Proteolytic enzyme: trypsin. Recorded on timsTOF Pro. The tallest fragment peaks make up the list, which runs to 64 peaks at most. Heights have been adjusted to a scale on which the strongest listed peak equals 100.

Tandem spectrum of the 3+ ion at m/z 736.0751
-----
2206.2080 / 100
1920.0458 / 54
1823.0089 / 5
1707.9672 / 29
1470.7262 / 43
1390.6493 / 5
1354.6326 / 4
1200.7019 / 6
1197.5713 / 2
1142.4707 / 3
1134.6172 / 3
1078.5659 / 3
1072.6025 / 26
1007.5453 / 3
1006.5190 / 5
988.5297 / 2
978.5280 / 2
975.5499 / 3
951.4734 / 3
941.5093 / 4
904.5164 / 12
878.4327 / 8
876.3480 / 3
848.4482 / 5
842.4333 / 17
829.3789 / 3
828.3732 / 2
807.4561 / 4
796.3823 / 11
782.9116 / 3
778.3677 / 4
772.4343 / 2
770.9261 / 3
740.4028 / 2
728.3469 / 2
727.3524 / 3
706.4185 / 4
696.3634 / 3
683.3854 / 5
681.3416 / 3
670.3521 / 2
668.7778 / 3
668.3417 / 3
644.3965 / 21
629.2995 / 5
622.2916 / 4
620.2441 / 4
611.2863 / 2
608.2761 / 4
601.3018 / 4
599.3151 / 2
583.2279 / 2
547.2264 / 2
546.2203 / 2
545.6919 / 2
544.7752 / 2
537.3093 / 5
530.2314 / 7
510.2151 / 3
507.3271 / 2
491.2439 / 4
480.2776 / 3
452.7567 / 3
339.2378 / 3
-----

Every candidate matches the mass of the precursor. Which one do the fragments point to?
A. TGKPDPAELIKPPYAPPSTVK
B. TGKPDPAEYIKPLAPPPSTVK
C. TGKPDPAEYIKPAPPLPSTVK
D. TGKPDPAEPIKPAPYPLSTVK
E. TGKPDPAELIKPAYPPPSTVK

(D)
Matching b and y ions: 4 for A, 4 for B, 5 for C, 13 for D and 4 for E.

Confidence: 0.99
Peak identities: internal PIK at 339.2378; y8(2+) at 452.7567; internal PIKPA at 507.3271; internal PDPAE at 510.2151; y6 at 644.3965; y19(3+) at 683.3854; b8-H2O at 778.3677; b8 at 796.3823; y7 at 807.4561; y8 at 904.5164; y9 at 975.5499; a10 at 978.5280; b10 at 1006.5190; y10 at 1072.6025; b11 at 1134.6172; y11 at 1200.7019; y16 at 1707.9672; y17 at 1823.0089; y18 at 1920.0458; p at 2206.2080